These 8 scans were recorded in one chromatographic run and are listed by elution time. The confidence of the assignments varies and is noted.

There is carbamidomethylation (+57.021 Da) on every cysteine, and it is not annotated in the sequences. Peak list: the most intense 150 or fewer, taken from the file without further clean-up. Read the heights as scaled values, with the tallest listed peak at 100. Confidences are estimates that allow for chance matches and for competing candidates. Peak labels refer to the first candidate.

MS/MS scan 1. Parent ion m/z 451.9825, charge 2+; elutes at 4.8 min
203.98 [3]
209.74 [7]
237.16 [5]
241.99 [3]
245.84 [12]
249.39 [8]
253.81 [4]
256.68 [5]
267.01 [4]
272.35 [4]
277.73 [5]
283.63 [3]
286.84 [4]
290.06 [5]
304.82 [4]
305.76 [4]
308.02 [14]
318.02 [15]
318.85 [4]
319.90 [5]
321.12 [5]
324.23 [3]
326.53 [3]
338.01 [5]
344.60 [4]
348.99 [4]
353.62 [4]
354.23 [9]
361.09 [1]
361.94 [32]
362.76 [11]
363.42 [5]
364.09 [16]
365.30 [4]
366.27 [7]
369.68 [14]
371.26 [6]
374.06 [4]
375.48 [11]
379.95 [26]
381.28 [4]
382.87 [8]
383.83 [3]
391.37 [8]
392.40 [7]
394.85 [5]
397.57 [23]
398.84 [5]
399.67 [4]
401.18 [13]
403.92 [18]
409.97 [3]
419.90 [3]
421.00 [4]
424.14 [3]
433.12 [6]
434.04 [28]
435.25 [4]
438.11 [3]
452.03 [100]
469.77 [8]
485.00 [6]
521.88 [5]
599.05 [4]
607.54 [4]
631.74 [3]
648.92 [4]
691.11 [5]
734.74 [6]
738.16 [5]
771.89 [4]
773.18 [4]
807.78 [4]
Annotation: -
Possible peptides: not identified

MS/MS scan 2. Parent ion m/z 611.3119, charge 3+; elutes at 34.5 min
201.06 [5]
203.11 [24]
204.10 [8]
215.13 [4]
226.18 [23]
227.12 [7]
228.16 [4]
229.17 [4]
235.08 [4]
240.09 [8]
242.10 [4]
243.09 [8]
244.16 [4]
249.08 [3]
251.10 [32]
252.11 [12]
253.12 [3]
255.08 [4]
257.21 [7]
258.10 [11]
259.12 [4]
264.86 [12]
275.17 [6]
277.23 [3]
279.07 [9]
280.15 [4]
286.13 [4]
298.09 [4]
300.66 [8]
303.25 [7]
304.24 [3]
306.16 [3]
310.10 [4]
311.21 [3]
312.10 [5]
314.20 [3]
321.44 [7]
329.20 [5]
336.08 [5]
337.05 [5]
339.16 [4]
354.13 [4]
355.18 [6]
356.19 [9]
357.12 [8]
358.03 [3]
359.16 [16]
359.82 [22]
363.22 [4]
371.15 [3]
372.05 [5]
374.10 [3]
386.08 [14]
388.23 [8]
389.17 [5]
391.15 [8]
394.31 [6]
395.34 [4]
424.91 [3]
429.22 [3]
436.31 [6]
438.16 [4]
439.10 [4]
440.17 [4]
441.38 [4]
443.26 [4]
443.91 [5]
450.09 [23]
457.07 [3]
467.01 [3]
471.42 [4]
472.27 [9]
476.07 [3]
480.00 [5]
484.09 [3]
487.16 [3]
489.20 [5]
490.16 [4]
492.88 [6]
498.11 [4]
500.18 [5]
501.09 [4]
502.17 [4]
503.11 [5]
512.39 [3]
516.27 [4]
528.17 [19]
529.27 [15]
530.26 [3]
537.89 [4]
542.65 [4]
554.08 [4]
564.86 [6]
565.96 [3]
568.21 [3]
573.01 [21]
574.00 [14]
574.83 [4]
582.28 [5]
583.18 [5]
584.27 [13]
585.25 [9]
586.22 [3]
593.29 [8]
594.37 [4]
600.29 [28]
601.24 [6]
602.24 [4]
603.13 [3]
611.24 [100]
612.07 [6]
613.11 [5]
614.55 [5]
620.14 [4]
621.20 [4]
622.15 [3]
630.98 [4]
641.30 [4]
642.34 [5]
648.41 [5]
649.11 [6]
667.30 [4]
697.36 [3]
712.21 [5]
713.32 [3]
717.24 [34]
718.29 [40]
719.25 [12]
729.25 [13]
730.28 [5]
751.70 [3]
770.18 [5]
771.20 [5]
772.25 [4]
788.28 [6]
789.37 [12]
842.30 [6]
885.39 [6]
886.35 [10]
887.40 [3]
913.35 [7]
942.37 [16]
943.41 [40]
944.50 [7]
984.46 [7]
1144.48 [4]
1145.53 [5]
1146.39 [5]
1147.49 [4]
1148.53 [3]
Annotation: b2 201.06, y2 303.25, y9(2+) 492.88, y5 600.29, y5+i 601.24, y11(2+) 630.98, y6 729.25, y6+i 730.28, y9 984.46
Possible peptides:
- EAEQNLYAAIEPAEKR, probability 99%

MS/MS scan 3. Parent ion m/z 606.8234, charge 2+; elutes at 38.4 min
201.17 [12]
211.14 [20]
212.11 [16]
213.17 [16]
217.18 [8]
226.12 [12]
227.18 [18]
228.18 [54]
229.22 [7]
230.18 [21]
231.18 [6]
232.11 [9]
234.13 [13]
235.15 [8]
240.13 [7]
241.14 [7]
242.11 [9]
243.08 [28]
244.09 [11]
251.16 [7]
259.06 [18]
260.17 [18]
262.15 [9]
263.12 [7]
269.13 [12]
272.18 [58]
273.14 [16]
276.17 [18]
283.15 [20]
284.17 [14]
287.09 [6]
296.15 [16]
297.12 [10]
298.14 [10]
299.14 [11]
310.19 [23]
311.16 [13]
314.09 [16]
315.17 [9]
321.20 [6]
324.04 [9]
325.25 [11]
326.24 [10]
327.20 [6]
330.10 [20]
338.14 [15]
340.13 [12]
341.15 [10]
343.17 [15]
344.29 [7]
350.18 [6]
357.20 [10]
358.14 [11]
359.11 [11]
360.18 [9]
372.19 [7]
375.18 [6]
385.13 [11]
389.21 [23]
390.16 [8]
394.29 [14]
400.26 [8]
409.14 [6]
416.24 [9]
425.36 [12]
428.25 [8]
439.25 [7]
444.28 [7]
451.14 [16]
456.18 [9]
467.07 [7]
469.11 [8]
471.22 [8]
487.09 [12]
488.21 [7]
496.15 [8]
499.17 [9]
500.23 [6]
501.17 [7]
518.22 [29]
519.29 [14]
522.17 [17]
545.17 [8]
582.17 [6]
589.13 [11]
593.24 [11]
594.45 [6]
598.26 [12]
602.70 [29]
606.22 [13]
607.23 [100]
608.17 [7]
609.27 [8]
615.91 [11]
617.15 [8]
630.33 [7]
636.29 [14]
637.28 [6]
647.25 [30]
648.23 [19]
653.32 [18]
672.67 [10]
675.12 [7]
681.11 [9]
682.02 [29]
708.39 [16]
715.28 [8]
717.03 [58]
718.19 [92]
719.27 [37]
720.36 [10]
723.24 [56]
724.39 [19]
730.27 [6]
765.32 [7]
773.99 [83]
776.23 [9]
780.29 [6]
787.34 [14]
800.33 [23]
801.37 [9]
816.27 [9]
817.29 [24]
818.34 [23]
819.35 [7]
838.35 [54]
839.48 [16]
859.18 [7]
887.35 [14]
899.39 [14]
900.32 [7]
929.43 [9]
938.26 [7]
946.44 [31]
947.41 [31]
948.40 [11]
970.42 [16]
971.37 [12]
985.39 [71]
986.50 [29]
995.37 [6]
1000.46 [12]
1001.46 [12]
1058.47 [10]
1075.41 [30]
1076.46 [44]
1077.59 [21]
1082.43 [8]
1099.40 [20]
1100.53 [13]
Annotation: b2 243.08, y2 276.17, b3-H2O 296.15, b3 314.09, a4 385.13, y3 439.25, y5 653.32, y6 800.33, y6+i 801.37, y7 899.39, y7+i 900.32, y8 970.42, y8+i 971.37, b9-H2O 1075.41
Possible peptides:
- NQAVFTIYRT, probability 65%

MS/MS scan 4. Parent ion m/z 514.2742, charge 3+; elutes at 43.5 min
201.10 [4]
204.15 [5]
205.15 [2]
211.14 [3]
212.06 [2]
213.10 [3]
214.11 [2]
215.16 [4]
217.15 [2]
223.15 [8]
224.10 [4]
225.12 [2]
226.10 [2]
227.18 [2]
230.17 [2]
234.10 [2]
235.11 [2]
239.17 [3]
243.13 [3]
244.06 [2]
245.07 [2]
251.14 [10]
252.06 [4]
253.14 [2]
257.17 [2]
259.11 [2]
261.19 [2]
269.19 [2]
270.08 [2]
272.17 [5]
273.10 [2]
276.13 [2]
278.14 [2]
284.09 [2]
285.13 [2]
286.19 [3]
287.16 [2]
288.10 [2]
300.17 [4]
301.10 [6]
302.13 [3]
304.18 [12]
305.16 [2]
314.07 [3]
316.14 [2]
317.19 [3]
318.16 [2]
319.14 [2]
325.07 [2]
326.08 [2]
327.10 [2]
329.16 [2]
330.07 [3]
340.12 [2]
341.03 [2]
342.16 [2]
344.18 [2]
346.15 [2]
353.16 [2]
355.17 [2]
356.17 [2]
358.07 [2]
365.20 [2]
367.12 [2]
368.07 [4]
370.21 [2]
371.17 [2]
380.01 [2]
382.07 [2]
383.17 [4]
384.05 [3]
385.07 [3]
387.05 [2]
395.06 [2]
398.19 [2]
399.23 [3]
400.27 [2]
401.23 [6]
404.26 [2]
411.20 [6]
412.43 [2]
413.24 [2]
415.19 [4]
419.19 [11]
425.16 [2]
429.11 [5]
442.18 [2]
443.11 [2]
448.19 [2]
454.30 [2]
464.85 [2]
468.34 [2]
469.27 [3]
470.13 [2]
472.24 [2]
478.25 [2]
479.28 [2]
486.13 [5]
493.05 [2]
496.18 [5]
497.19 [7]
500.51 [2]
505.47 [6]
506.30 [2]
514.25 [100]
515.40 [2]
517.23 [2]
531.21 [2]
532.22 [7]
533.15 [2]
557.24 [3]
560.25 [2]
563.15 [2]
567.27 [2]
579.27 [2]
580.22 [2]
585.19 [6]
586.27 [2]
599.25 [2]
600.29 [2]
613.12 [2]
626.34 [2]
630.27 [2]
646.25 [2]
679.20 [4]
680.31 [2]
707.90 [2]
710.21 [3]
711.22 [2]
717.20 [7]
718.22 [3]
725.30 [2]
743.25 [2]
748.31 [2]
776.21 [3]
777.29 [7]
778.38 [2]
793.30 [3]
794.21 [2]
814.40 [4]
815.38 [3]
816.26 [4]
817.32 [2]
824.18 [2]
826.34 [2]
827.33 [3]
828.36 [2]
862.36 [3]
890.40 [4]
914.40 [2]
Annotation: y2 304.18, b3 371.17, y3 419.19, b4 472.24, b8(2+) 505.47, y4 532.22, y4+i 533.15, b5 585.19, b5+i 586.27, y5 679.20, b6 748.31, y6 793.30, y6+i 794.21, b7 862.36
Possible peptides:
- KIETIYNFIDER, probability 90%

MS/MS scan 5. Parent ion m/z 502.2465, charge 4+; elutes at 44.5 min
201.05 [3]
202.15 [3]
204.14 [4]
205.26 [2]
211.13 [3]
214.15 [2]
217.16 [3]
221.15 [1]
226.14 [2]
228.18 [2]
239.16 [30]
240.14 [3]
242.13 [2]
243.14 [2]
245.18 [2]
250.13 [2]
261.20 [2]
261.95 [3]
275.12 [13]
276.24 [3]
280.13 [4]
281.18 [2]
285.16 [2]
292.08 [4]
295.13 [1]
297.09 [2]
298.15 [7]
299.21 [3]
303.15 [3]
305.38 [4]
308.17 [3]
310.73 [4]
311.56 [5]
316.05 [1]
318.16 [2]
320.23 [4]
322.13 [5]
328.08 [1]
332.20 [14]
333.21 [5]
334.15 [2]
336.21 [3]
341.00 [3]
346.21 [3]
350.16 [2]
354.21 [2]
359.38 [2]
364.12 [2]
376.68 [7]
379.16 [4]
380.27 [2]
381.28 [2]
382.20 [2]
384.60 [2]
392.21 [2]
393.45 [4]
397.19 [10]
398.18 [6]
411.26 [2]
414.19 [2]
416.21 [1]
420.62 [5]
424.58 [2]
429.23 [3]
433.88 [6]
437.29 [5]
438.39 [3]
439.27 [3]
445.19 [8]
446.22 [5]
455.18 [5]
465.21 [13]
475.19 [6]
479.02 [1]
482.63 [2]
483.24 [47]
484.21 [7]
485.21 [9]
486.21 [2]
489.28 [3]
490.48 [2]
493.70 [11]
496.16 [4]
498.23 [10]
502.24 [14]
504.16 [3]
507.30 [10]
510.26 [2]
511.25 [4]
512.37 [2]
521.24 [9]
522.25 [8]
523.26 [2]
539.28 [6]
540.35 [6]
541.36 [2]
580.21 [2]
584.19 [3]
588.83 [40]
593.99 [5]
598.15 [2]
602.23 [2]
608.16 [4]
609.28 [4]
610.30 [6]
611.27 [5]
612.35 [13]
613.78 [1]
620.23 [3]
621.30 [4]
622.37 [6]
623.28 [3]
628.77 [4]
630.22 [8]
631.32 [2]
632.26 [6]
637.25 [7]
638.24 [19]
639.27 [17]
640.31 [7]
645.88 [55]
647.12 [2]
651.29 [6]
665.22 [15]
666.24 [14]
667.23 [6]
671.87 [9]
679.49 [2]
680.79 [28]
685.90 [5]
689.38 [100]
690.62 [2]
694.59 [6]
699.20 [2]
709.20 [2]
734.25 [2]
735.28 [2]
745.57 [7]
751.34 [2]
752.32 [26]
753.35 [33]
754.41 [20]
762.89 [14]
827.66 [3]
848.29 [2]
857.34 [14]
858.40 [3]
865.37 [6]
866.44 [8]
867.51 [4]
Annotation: -
Possible peptides: unidentified

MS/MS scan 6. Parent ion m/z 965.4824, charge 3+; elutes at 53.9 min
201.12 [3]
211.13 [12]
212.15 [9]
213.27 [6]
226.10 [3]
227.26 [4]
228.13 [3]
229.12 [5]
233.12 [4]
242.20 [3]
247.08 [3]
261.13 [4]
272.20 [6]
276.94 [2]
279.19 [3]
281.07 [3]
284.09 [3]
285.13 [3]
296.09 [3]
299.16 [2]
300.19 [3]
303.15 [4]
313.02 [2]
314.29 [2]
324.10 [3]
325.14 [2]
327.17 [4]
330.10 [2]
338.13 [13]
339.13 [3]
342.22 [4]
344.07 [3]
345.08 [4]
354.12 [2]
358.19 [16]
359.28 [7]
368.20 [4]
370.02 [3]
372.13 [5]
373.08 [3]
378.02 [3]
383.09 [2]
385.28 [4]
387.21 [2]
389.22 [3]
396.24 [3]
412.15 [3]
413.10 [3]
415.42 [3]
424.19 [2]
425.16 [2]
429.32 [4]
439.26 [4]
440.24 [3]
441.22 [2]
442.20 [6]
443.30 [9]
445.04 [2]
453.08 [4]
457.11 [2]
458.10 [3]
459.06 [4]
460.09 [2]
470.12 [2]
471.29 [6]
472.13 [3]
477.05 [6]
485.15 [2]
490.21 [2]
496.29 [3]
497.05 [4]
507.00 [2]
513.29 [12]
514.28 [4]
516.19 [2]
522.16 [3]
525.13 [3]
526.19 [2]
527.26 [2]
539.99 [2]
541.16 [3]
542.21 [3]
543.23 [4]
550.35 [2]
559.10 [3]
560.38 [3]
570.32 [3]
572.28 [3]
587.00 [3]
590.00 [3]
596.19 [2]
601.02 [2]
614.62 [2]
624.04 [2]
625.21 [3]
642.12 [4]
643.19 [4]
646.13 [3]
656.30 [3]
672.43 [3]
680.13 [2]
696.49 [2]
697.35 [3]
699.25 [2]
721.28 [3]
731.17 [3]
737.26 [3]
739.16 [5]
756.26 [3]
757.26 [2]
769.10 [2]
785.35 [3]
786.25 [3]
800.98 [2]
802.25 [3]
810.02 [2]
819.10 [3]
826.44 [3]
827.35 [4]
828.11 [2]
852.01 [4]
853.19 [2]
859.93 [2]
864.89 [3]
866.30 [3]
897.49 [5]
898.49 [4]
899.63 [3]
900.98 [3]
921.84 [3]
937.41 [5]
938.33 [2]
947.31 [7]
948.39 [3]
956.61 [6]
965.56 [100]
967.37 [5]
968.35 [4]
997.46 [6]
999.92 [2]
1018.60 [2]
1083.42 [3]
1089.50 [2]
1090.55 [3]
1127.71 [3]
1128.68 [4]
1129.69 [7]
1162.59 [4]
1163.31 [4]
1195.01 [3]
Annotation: -
Possible peptides: no reliable match

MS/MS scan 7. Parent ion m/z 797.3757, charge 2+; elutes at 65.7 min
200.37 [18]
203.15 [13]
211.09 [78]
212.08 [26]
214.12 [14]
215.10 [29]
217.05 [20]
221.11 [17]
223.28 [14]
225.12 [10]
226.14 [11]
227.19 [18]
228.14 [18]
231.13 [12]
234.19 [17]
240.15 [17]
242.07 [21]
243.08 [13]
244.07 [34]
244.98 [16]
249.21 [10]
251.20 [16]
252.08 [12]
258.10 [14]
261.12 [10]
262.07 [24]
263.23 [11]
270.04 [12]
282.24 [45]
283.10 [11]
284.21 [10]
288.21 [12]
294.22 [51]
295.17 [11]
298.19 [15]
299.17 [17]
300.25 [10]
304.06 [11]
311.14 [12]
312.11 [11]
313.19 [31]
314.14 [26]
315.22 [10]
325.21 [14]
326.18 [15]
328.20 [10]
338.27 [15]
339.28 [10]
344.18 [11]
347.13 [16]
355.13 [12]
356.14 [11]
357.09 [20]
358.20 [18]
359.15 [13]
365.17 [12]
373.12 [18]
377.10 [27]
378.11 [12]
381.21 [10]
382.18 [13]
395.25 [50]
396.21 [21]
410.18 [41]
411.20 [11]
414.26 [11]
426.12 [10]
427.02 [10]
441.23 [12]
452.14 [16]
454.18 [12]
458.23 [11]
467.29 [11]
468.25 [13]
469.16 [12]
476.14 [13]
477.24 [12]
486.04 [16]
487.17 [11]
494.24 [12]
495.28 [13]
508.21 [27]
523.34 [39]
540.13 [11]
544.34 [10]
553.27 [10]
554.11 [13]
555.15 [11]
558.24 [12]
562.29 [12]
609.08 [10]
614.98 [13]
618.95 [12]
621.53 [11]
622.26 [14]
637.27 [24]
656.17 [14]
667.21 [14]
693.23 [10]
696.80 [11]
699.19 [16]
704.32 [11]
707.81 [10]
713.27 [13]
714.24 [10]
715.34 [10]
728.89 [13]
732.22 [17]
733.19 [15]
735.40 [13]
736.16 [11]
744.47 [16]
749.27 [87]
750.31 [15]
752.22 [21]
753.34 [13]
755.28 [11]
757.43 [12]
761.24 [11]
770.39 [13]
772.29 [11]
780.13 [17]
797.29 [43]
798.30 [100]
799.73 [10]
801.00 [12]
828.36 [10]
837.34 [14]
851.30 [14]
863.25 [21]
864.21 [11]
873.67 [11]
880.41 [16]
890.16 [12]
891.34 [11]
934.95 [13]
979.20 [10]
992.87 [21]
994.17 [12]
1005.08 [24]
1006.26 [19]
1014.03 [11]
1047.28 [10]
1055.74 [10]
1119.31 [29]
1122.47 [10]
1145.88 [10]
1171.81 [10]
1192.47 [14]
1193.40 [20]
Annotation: -
Possible peptides: none found

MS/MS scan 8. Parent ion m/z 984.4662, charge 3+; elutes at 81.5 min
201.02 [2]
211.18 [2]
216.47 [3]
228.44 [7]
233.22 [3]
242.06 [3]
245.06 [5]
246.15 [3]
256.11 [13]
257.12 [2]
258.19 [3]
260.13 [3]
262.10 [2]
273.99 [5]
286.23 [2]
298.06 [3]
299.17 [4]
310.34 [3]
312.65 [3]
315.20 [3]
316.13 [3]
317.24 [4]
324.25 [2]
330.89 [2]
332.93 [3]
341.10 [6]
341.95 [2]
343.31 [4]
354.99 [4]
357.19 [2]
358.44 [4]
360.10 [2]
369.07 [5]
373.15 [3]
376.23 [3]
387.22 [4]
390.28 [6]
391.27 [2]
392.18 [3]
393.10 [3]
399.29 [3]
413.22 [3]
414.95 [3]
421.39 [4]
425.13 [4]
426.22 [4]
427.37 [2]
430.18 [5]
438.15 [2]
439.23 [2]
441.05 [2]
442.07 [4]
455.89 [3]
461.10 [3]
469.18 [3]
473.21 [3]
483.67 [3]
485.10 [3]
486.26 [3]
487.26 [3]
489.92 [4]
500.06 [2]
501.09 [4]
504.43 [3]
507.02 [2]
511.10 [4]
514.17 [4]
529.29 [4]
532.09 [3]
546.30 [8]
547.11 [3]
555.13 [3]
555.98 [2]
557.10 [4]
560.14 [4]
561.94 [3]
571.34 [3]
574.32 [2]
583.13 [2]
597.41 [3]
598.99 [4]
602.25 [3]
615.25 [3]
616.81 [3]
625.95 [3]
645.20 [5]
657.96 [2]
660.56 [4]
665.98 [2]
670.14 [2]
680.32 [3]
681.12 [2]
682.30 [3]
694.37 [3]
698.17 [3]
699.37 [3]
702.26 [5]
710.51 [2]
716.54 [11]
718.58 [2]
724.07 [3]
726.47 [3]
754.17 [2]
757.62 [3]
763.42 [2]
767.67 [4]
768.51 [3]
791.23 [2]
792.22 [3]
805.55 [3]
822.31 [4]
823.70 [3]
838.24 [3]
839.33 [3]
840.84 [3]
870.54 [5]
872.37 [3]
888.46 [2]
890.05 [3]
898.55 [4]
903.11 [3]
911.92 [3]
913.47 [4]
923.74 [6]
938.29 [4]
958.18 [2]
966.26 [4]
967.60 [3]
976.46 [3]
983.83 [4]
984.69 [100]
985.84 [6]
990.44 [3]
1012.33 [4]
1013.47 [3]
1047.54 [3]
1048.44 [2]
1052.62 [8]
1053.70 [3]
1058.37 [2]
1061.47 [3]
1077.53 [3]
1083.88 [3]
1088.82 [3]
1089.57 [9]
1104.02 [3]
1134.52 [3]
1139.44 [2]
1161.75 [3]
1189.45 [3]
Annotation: y2 262.10, b4 360.10, y4 390.28, y6 546.30, y6+i 547.11, y7 645.20, b8 716.54, b15(2+) 726.47, y9 923.74, y10 1052.62, y10+i 1053.70, b11-H2O 1089.57
Possible peptides:
- ACAGEAGVPFFSISGSDFVEMFVGVGASR, probability 90%

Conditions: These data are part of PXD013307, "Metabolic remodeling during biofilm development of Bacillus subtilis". Source organism: Bacillus subtilis subsp. subtilis NCIB 3610 = ATCC 6051 = DSM 10. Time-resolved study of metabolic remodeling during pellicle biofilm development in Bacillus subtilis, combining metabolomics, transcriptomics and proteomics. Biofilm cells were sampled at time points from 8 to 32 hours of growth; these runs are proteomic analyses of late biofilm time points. The sample: strain: NCIB 3610; material: pellicle biofilm cells; time: 28 h. Proteolysis: trypsin. Fragmentation | HCD. Expect fragment mass errors of up to 0.5 m/z.